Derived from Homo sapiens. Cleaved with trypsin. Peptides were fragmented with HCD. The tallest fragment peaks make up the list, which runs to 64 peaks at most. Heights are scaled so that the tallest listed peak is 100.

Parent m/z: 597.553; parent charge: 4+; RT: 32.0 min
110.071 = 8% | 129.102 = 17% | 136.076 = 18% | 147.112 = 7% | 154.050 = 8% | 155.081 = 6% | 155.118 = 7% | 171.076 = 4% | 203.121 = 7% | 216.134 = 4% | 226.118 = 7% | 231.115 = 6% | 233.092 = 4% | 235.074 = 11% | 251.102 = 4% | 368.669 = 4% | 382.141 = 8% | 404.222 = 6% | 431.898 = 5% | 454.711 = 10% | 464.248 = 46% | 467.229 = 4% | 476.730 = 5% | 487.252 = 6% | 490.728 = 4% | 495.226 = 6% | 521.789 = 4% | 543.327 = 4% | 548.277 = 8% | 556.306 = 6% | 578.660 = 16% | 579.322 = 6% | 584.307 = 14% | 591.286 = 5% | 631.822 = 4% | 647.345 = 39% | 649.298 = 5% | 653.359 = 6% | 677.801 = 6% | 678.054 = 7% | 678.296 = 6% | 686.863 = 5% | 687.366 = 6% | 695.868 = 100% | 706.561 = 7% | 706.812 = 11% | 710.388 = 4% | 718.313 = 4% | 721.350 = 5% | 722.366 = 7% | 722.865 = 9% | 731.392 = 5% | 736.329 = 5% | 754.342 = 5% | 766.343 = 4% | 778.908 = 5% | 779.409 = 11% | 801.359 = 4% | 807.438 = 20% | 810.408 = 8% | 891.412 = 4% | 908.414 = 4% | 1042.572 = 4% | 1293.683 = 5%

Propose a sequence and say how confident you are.
1. SM[+15.9949]FLSTAATAPPSSSKPGPPPQSK - confident, 99%

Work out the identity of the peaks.
695.87 = y14++; 464.25 = y14+++; 647.35 = y13++; 807.44 = y8; 129.10 = y1-H2O; 584.31 = internal PPSSSK; 235.07 = b2; 722.87 = y15-NH3++; 382.14 = b3; 226.12 = internal PQ; 147.11 = y1; 155.08 = internal PG; 487.25 = internal PSSSK; 495.23 = b4; 556.31 = y5; 653.36 = y6; 687.37 = y14-H2O++ isotope; 404.22 = y8++; 431.90 = y13+++; 754.34 = b7; 736.33 = b7-H2O; 686.86 = y14-H2O++; 731.39 = y15++; 1293.68 = y13; 710.39 = y7; 216.13 = y2-H2O; 908.41 = b9-H2O; 171.08 = b2-CH4SO; 467.23 = a4

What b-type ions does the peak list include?
b2, b3, b4 and b7.

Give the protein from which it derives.
Serine/threonine-protein kinase PAK 6 (PAK6, Q9NQU5), residues 263 to 286.

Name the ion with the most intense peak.
Peak at m/z 695.868, assigned y14++: the last 14 residues (PPSSSKPGPPPQSK), charge 2+.